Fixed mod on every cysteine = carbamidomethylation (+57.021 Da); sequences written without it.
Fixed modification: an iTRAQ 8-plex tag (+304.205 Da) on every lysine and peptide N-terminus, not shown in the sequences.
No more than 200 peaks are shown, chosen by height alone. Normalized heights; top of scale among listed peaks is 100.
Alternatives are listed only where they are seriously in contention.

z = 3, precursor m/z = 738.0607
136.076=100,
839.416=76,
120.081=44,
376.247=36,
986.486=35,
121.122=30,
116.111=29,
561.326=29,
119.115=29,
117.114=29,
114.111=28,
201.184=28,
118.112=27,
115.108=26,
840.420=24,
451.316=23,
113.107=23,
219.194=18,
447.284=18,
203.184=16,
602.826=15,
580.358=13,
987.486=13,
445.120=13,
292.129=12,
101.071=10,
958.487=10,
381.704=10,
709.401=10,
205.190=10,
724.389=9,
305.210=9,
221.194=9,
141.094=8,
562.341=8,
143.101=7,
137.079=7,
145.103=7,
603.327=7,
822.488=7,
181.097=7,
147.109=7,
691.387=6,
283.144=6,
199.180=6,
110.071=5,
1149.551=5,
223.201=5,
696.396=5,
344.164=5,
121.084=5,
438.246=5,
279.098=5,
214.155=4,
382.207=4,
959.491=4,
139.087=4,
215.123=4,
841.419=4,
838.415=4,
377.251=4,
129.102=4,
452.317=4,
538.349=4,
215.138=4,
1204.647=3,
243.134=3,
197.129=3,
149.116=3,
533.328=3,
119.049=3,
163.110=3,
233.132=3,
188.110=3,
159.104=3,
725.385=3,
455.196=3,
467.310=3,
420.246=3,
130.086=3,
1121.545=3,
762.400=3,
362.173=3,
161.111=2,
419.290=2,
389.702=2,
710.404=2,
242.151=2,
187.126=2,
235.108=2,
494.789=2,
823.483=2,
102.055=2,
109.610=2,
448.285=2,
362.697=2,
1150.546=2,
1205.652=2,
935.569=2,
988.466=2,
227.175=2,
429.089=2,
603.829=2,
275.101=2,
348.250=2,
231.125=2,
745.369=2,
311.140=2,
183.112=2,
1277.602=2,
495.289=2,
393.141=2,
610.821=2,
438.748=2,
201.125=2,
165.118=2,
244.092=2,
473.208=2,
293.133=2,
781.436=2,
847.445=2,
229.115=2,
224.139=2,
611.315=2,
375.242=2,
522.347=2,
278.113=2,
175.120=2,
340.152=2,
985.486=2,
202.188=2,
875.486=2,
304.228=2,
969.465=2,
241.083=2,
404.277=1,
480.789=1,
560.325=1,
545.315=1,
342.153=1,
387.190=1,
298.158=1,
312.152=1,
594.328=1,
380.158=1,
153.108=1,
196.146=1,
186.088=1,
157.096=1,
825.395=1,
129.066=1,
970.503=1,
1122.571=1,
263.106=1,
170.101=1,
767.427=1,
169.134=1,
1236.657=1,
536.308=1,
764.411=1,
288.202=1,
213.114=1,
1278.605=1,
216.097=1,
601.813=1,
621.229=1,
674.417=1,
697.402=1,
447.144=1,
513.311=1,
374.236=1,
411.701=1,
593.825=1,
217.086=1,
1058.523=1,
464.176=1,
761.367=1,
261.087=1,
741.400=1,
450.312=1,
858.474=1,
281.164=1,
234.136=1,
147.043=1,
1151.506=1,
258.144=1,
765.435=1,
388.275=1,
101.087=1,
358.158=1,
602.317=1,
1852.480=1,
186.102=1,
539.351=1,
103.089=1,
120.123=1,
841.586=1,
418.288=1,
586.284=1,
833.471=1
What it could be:
1. AANYDFYQLLEEK	confident
Modifications: only the fixed ones
Elemental formula: C88[13C]14H154N22[15N]2O30
Calculated monoisotopic mass: 2211.1673 Da
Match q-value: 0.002
Precursor neutral mass: 2211.160 Da
Order not fixed by the main ion series: none
Fragment assignments: 101.071 -> imm. Q; 102.055 -> imm. E; 113.107 -> reporter; 114.111 -> reporter; 115.108 -> reporter; 116.111 -> reporter; 117.114 -> reporter; 118.112 -> reporter; 119.115 -> reporter; 121.122 -> reporter; 136.076 -> imm. Y; 137.079 -> imm. Y isotope; 186.088 -> internal AN; 199.180 -> internal LL-CO; 214.155 -> internal QL-CO; 215.138 -> internal LE-CO; 227.175 -> internal LL; 235.108 -> internal DF-CO; 242.151 -> internal QL; 243.134 -> internal LE; 263.106 -> internal DF; 278.113 -> internal NY; 279.098 -> internal YD; 283.144 -> internal FY-CO; 292.129 -> internal YQ; 293.133 -> internal YQ isotope; 305.210 -> whole tag; 311.140 -> internal FY; 348.250 -> a1; 376.247 -> b1; 377.251 -> b1 isotope; 393.141 -> internal NYD; 419.290 -> a2; 447.284 -> b2; 448.285 -> b2 isotope; 451.316 -> y1; 452.317 -> y1 isotope; 464.176 -> internal ANYD; 533.328 -> a3; 561.326 -> b3; 562.341 -> y2-H2O; 580.358 -> y2; 691.387 -> y3-H2O; 696.396 -> a4; 697.402 -> a4 isotope; 709.401 -> y3; 710.404 -> y3 isotope; 724.389 -> b4; 725.385 -> b4 isotope; 822.488 -> y4; 823.483 -> y4 isotope; 839.416 -> b5; 840.420 -> b5 isotope; 841.419 -> b5 2nd isotope; 935.569 -> y5; 958.487 -> a6; 959.491 -> a6 isotope; 969.465 -> b6-NH3; 986.486 -> b6; 987.486 -> b6 isotope; 1121.545 -> a7; 1149.551 -> b7; 1150.546 -> b7 isotope; 1277.602 -> b8; 1278.605 -> b8 isotope

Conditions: The biological source of the sample is Rattus rattus. Sample details: material: INS-1E insulinoma cells; strain: INS-1E. Protein digestion was performed with trypsin. Acquisition details: instrument LTQ Orbitrap Velos, fragmentation HCD.